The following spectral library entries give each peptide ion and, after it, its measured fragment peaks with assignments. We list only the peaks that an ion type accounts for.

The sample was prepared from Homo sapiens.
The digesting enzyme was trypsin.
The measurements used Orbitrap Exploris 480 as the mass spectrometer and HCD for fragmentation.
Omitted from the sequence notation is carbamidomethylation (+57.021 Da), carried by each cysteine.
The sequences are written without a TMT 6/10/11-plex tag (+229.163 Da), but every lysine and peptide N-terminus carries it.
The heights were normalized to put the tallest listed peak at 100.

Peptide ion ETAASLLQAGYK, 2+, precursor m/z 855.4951
136.076 10 (imm(Y)),
230.170 100 (cleaved tag),
331.219 17 (a1),
359.212 28 (b1),
376.274 37 (y1),
432.267 12 (a2),
460.262 25 (b2),
503.299 10 (a3),
531.297 29 (b3),
539.336 16 (y2),
596.359 31 (y3),
602.335 40 (b4),
667.401 29 (y4),
671.357 7 (b5-H2O),
689.366 43 (b5),
774.453 8 (a6),
778.428 13 (y5-NH3),
784.446 12 (b6-H2O),
795.452 23 (y5),
802.456 39 (b6),
908.538 11 (y6),
915.537 19 (b7),
1043.593 11 (b8),
1108.652 8 (y8)
Assignment confidence: secure, 99%

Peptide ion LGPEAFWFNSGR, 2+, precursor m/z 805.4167
112.086 5 (imm(R-NH3)),
120.081 44 (imm(F)),
158.093 6 (y1-NH3),
159.092 16 (imm(W)),
175.119 15 (y1),
230.170 100 (cleaved tag),
284.125 10 (internal GPE),
298.139 4 (internal PEA),
315.259 21 (a1),
343.254 20 (b1),
400.278 8 (b2),
416.187 4 (y4-NH3),
580.285 4 (y5),
598.379 7 (a4),
626.373 11 (b4),
697.413 17 (b5),
749.347 4 (y6-NH3),
844.477 23 (b6),
984.473 11 (y8),
1030.550 7 (b7),
1113.492 4 (y9),
1210.563 9 (y10),
1267.578 29 (y11),
1435.704 8 (b11)
Assignment confidence: secure, 99%